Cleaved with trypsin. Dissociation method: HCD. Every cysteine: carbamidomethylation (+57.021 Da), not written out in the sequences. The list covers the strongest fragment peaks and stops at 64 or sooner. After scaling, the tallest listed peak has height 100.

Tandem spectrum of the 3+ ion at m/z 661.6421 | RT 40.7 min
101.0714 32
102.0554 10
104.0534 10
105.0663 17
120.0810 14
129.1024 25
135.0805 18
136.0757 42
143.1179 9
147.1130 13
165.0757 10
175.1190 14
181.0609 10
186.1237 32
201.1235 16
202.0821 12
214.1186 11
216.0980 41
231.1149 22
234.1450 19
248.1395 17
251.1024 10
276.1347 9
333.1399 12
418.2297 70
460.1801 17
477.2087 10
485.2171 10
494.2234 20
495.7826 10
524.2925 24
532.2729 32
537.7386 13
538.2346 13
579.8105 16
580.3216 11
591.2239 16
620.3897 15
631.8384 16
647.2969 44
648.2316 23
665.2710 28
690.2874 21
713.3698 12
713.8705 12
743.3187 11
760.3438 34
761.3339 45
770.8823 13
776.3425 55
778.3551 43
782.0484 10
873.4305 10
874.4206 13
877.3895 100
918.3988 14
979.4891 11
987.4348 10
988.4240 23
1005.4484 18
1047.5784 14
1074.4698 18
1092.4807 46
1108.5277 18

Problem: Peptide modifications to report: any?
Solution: Negative.

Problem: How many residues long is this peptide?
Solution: The peptide has 18 residues.

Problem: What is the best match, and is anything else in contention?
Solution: QFSNMGLLSQTEDNPSSK
Est. probability: 99%

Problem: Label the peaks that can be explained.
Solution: 147.1130 y1, 234.1450 y2, 418.2297 y4, 532.2729 y5, 647.2969 y6, 776.3425 y7, 877.3895 y8, 1005.4484 y9, 1092.4807 y10, 276.1347 b2, 477.2087 b4, 665.2710 b6, 778.3551 b7, 129.1024 y1-H2O, 987.4348 y9-H2O, 988.4240 y9-NH3, 494.2234 y9-H2O^2+, 1074.4698 y10-H2O, 537.7386 y10-H2O^2+, 538.2346 y10-NH3^2+, 460.1801 b4-NH3, 591.2239 b5-NH3, 760.3438 b7-H2O, 761.3339 b7-NH3, 873.4305 b8-H2O, 874.4206 b8-NH3, 101.0714 a1, 248.1395 a2, 201.1235 internal-LS, 202.0821 internal-SN, 216.0980 internal-SQ, 102.0554 Imm-E, 104.0534 Imm-M, 120.0810 Imm-F

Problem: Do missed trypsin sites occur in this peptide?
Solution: No missed cleavages.

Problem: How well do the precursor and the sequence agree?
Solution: Taking 661.6423 as the calculated m/z, the error equals -0.3 ppm.

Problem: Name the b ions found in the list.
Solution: b2, b4, b6 and b7.

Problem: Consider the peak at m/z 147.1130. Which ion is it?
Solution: That peak, m/z 147.1130, is y1: the last residue (K), charge 1+.